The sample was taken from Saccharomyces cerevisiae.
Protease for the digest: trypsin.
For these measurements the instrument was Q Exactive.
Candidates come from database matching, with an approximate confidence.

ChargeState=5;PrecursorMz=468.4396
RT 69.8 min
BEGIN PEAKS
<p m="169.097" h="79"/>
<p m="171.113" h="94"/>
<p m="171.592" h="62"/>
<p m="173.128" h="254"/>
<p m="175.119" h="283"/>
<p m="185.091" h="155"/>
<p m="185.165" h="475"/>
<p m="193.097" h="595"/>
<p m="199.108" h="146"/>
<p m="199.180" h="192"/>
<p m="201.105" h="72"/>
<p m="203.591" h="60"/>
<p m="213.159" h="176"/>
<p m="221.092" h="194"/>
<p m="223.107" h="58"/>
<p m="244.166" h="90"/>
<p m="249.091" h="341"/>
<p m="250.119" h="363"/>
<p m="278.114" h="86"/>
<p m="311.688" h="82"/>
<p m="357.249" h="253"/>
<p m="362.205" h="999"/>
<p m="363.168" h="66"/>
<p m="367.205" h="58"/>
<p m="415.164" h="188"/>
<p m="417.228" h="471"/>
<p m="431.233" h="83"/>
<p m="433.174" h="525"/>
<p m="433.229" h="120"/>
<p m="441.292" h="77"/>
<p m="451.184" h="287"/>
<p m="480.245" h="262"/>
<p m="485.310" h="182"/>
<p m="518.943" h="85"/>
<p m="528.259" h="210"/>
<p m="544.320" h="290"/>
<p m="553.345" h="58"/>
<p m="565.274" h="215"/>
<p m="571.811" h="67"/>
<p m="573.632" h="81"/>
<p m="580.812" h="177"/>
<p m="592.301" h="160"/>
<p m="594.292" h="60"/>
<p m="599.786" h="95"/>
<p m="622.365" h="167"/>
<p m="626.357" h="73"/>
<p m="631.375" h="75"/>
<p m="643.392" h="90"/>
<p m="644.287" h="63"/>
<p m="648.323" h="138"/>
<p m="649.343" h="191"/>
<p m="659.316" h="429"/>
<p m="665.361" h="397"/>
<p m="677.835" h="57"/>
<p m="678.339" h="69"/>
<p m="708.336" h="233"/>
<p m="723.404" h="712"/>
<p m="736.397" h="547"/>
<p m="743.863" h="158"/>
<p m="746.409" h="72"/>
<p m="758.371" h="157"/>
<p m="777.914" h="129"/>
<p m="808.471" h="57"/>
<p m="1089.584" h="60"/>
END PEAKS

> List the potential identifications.
M[+15.9949]TTTIGYGSLHAGSHSVHGAPLK (confident, 99%)

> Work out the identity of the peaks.
433.17 -> b4-H2O, 249.09 -> b2, 451.18 -> b4, 357.25 -> y3, 221.09 -> a2, 649.34 -> y13++, 485.31 -> y5, 580.81 -> y12++, 622.37 -> y6, 592.30 -> y18+++, 185.09 -> b2-CH4SO, 777.91 -> y16++, 433.23 -> y13+++, 278.11 -> internal GYG, 518.94 -> y16+++, 311.69 -> y6++, 571.81 -> y12-H2O++, 1089.58 -> y11, 808.47 -> y8

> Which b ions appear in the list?
b2 and b4.